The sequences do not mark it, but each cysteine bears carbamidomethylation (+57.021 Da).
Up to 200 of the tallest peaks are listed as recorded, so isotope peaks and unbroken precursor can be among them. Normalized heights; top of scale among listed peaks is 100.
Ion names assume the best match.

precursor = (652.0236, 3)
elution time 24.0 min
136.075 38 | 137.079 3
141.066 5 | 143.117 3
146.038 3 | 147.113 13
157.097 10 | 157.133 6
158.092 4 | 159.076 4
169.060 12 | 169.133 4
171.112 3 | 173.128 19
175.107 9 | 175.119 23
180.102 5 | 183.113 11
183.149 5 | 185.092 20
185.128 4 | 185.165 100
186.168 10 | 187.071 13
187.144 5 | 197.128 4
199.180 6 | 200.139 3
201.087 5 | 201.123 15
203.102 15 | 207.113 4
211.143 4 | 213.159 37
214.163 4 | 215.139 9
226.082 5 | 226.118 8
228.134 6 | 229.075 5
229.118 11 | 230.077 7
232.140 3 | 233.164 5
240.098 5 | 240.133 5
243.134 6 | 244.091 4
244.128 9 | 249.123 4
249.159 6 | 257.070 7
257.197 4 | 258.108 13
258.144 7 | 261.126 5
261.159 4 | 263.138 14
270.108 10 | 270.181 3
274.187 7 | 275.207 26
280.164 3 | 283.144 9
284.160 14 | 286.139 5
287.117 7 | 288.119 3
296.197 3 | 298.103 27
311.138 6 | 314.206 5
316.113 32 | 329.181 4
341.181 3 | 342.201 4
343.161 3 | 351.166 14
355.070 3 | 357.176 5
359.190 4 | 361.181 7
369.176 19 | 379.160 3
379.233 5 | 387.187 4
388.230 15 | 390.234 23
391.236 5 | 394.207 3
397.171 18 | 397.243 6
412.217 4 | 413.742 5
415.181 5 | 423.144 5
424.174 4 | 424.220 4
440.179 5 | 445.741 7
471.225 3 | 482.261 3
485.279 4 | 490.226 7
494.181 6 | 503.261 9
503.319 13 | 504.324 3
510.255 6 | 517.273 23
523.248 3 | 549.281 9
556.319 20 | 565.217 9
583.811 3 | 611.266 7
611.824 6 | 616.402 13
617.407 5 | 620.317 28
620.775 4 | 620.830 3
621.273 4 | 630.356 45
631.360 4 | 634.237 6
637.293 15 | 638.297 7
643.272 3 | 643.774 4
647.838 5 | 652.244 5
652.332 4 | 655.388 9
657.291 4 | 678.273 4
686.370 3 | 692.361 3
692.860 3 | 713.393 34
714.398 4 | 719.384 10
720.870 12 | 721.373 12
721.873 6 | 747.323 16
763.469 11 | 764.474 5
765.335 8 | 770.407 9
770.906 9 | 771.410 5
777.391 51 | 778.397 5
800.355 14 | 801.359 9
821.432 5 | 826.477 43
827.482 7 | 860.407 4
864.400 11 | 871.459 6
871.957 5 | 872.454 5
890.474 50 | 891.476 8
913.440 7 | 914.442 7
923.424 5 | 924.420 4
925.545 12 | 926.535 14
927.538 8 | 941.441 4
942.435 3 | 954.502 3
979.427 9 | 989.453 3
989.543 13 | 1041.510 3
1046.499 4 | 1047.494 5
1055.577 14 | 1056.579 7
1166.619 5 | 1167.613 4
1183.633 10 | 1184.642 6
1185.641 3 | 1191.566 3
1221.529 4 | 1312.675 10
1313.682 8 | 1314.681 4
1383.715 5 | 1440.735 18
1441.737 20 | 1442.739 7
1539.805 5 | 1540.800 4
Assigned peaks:
- 136.075: Y immonium
- 137.079: Y immonium isotope
- 147.113: y1
- 185.165: a2
- 186.168: a2 isotope
- 213.159: b2
- 214.163: b2 isotope
- 228.134: VGA internal
- 240.098: GAE-H2O internal
- 240.133: TVG-H2O internal
- 257.197: y2-H2O
- 258.108: GAE internal
- 258.144: TVG internal
- 275.207: y2
- 296.197: b3-H2O
- 314.206: b3
- 329.181: TVGA internal
- 342.201: LID internal
- 357.176: VGAE internal
- 359.190: TTVG internal
- 390.234: y3
- 391.236: y3 isotope
- 397.243: b4-H2O
- 424.220: YFL internal
- 440.179: EYF internal
- 503.319: y4
- 504.324: y4 isotope
- 583.811: y9-NH3++
- 616.402: y5
- 617.407: y5 isotope
- 647.838: y10-H2O++
- 692.361: y11++
- 692.860: y11++ isotope
- 720.870: y12++
- 721.373: y12++ isotope
- 721.873: y12++ 2nd isotope
- 763.469: y6
- 764.474: y6 isotope
- 770.407: y13++
- 770.906: y13++ isotope
- 771.410: y13++ 2nd isotope
- 871.459: y15++
- 871.957: y15++ isotope
- 872.454: y15++ 2nd isotope
- 926.535: y7
- 927.538: y7 isotope
- 1055.577: y8
- 1056.579: y8 isotope
- 1183.633: y9
- 1184.642: y9 isotope
- 1185.641: y9 2nd isotope
- 1312.675: y10
- 1313.682: y10 isotope
- 1314.681: y10 2nd isotope
- 1383.715: y11
- 1440.735: y12
- 1441.737: y12 isotope
- 1442.739: y12 2nd isotope
- 1539.805: y13
- 1540.800: y13 isotope
Interpretation: VITTVGAEQEYFLIDKK
ID confidence: 99%
Modified residues: none | Chemical formula: C90H144N20O28 | Matched intensity: 33% | Backbone bonds with an ion: 15 of 16 | Source protein: Glutamine synthetase catalytic region (Cthe_0863, A3DDR8) | Species: Acetivibrio thermocellus | Measured neutral mass: 1953.049 Da | Residues whose order the peaks leave open: V1-I2
Probable second peptide in the scan: EGEVLM(+15.99)LENVR, 2+, precursor 652.83. Ions: y1 175.119, b2 187.071, y2 274.187, b3 316.113, y3 388.230, b4 415.181, y4 517.273, y5 630.356, y6 777.391, y7 890.474, y8 989.543

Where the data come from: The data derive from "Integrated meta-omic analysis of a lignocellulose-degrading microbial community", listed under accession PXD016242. Sample details: organism: SEM1b microbial consortium (Ruminiclostridium thermocellum, Coprothermobacter proteolyticus, Methanothermobacter thermautotrophicus and others); material: cells from culture; medium: spruce cellulose medium; time: 18 h. Digestion protease: trypsin. Spectra from Q Exactive, fragmentation method HCD.